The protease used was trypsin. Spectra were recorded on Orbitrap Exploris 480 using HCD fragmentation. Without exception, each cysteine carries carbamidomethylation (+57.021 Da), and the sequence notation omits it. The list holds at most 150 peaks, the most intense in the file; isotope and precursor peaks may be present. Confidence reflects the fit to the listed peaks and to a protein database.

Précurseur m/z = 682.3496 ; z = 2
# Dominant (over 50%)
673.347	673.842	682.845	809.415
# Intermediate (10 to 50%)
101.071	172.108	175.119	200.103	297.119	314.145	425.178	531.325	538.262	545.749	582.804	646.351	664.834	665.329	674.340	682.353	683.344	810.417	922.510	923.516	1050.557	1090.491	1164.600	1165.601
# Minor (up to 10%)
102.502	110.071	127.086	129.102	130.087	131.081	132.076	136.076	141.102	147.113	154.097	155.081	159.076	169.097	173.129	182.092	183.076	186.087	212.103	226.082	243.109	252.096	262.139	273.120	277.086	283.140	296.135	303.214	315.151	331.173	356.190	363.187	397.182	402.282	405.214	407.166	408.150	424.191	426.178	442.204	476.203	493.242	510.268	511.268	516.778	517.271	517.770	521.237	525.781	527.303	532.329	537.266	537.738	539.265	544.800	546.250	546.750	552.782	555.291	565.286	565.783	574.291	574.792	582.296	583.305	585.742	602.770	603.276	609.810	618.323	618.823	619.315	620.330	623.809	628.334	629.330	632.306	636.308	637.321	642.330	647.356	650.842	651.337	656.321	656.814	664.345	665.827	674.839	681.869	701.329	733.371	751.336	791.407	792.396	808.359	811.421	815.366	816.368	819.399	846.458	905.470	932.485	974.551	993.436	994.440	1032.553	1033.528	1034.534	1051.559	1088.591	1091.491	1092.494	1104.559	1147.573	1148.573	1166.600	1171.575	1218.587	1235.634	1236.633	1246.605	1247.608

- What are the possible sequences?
  QANQIYDEVKR - 99%

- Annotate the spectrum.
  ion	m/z
a1	101.071
immonium Y	136.076
a2	172.108
y1	175.119
b2-H2O	182.092
b2-NH3	183.076
internal-AN	186.087
b2	200.103
internal-NQ	243.109
b3-H2O	296.135
b3-NH3	297.119
y2	303.214
b3	314.145
b3 isotope	315.151
internal-NQI	356.190
y3	402.282
y6^2	405.214
b4-H2O	424.191
b4-NH3	425.178
b4-NH3 isotope	426.178
b4	442.204
y8-H2O^2	516.778
y8-NH3^2	517.271
y8-NH3^2 isotope	517.770
y8^2	525.781
y4	531.325
y4 isotope	532.329
b5-NH3	538.262
b5-NH3 isotope	539.265
b5	555.291
y9-NH3^2	574.291
y9-NH3^2 isotope	574.792
y9^2	582.804
y9^2 isotope	583.305
y10-NH3^2	609.810
y10^2	618.323
y10^2 isotope	618.823
y5	646.351
y5 isotope	647.356
precursor-H2O^2	673.347
precursor-NH3^2	673.842
precursor-NH3^2 isotope	674.340
precursor-NH3^2 2nd isotope	674.839
precursor^2	682.353
b6-NH3	701.329
y6-H2O	791.407
y6	809.415
y6 isotope	810.417
y6 2nd isotope	811.421
b7-H2O	815.366
b7-H2O isotope	816.368
y7-NH3	905.470
y8-H2O	1032.553
y8-NH3	1033.528
y8-NH3 isotope	1034.534
y8	1050.557
y8 isotope	1051.559
y9-NH3	1147.573
y9-NH3 isotope	1148.573
y9	1164.600
y9 isotope	1165.601
y9 2nd isotope	1166.600
b10-H2O	1171.575
y10	1235.634
y10 isotope	1236.633

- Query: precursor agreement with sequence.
  Using the theoretical m/z of 682.3519, one obtains an error of -3.3 ppm.

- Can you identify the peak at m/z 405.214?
  It is y6^2 at m/z 405.214: the last 6 residues (YDEVKR), charge 2+.